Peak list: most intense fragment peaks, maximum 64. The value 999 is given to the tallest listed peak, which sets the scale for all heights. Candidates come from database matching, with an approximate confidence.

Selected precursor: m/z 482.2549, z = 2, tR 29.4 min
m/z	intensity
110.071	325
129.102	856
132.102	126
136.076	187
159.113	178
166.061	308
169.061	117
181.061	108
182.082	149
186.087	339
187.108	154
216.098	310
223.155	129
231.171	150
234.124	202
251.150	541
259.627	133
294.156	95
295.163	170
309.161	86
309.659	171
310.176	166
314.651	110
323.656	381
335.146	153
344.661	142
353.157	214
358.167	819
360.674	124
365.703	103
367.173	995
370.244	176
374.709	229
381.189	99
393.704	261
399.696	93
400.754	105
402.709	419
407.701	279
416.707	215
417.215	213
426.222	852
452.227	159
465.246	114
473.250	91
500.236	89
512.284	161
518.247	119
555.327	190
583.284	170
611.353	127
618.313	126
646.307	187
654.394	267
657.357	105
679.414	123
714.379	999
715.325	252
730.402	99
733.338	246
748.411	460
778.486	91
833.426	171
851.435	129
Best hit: SQHVGHSVL, 0.99
Formula: C41H66N14O13; Theoretical neutral mass: 962.4934 Da; Matched intensity: 44%; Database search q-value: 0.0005; From protein: Apolipoprotein B-100 (APOB, P04114); Protein's organism: Homo sapiens; Observed mass: 962.495 Da; Stretches of unproven order: S1-Q2, G5-H6
Peak assignments: 110.071: immonium H; 132.102: y(1); 159.113: int SV-CO; 187.108: int SV; 216.098: b(2); 231.171: y(2); 294.156: int HVG; 314.651: b(6)-H2O++; 323.656: b(6)++; 335.146: b(3)-H2O; 353.157: b(3); 358.167: b(7)-H2O++; 365.703: y(7)-H2O++; 367.173: b(7)++; 374.709: y(7)++; 381.189: int VGHS; 407.701: b(8)-H2O++; 416.707: b(8)++; 452.227: b(4); 473.250: precursor-H2O++; 512.284: y(5); 611.353: y(6); 618.313: a(6); 646.307: b(6); 715.325: b(7)-H2O; 730.402: y(7)-H2O; 733.338: b(7); 748.411: y(7)
Another precursor seems to contribute: GQVKAAVKY (2+, m/z 482.29): 182.082: y(1); 186.087: b(2); 310.176: y(2); 555.327: b(6); 654.394: b(7); 679.414: y(6); 778.486: y(7)

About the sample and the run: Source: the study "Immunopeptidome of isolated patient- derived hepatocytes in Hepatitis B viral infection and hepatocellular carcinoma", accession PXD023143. Sample source (organism): Homo sapiens. Sample conditions: extract: HLA-I bound peptides (immunoprecipitation). The peptides under study were measured in the absence of a protease digestion step. Acquisition: HCD on Orbitrap Fusion Lumos.